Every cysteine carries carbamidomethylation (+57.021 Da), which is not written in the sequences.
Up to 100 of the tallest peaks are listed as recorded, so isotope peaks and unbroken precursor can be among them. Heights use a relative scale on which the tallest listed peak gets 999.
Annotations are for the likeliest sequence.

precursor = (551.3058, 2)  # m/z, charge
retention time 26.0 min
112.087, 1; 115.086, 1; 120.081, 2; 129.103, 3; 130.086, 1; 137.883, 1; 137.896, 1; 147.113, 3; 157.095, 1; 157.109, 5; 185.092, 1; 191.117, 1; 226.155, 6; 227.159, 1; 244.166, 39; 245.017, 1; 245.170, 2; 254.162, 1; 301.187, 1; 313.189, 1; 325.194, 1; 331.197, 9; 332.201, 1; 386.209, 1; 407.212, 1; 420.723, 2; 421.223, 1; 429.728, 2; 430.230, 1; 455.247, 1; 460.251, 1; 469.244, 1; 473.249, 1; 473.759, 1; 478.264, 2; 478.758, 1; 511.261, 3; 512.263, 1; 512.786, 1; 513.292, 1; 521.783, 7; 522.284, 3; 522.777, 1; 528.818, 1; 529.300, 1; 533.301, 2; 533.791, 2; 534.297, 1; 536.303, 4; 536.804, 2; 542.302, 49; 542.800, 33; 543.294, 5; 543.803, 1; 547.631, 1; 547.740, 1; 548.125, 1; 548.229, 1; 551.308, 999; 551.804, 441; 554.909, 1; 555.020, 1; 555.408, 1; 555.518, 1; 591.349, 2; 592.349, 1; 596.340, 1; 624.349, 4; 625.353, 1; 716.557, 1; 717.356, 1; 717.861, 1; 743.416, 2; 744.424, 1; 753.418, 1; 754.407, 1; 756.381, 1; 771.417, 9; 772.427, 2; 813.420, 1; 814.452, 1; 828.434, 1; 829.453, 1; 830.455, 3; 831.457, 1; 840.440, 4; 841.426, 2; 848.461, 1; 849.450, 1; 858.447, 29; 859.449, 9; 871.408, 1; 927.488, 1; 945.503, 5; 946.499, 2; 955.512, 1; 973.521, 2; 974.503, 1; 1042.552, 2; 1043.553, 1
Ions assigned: 112.087 -> R-NH3 immonium; 120.081 -> F immonium; 129.103 -> y1-H2O; 130.086 -> y1-NH3; 147.113 -> y1; 185.092 -> int(SP); 226.155 -> y2-H2O; 227.159 -> y2-H2O iso1; 244.166 -> y2; 245.170 -> y2 iso1; 254.162 -> b2; 313.189 -> y3-H2O; 325.194 -> b3; 331.197 -> y3; 332.201 -> y3 iso1; 386.209 -> b7++; 420.723 -> b8-H2O++; 421.223 -> b8-H2O++ iso1; 429.728 -> b8++; 430.230 -> b8++ iso1; 460.251 -> y4-H2O; 469.244 -> b9-H2O++; 473.249 -> y9++; 478.264 -> y4; 511.261 -> b5; 512.263 -> b5 iso1; 542.302 -> prec-H2O++; 542.800 -> prec-H2O++ iso1; 551.308 -> prec++; 551.804 -> prec++ iso1; 591.349 -> y5; 592.349 -> y5 iso1; 624.349 -> b6; 625.353 -> b6 iso1; 743.416 -> a7; 744.424 -> a7 iso1; 771.417 -> b7; 772.427 -> b7 iso1; 830.455 -> a8; 831.457 -> a8 iso1; 840.440 -> b8-H2O; 841.426 -> b8-NH3; 848.461 -> y8; 858.447 -> b8; 859.449 -> b8 iso1; 927.488 -> y9-H2O; 945.503 -> y9; 946.499 -> y9 iso1; 955.512 -> b9
Candidates, best first:
* RPAGELFSPK [99%]
Modified residues: none | Chemical formula: C50H80N14O14 | Calculated monoisotopic mass: 1100.5978 Da | Mass error: -0.7 ppm | Bonds covered: 8 of 9 | Precursor neutral mass: 1100.597 Da

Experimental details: Experimental condition: run type: standard. The method of fragmentation was HCD. The sample consists of synthetic peptides.